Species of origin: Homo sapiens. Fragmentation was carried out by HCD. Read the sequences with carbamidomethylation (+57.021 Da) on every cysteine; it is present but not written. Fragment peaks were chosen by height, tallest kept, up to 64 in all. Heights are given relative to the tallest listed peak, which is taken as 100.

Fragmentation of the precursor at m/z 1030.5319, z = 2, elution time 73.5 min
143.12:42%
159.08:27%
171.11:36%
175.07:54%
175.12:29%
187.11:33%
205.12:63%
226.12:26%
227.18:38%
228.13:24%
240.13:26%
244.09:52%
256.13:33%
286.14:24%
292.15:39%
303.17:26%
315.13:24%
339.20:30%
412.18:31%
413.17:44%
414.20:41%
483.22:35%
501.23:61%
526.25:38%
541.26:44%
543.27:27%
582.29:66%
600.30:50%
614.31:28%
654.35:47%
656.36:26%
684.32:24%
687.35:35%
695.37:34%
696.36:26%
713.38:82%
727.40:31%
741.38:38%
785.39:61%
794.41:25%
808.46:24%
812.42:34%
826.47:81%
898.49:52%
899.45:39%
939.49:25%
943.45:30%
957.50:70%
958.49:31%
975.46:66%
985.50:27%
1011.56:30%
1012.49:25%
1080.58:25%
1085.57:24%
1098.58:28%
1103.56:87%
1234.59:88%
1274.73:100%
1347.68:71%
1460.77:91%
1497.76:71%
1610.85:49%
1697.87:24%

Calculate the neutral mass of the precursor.
Evaluating 2 × (m/z − 1.00728) gives 2059.049 Da.

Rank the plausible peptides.
- AVDQSVLLMKPDAELSASSV - high

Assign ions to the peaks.
205.12 y2+, 292.15 y3+, 975.46 y10+, 1103.56 y11+, 1234.59 y12+, 1347.68 y13+, 1460.77 y14+, 171.11 b2+, 286.14 b3+, 414.20 b4+, 501.23 b5+, 600.30 b6+, 713.38 b7+, 826.47 b8+, 957.50 b9+, 1497.76 b14+, 1610.85 b15+, 1697.87 b16+, 187.11 y2-H2O+, 543.27 y11-H2O++, 483.22 b5-H2O+, 582.29 b6-H2O+, 695.37 b7-H2O+, 696.36 b7-NH3+, 808.46 b8-H2O+, 939.49 b9-H2O+, 143.12 a2+, 159.08 SA internal, 175.07 SS internal, 227.18 LL internal, 244.09 DQ internal, 413.17 PDAE internal, 526.25 PDAEL internal

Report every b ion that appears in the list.
b2, b3, b4, b5, b6, b7, b8, b9, b14, b15 and b16.

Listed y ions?
y2, y3, y10, y11, y12, y13 and y14.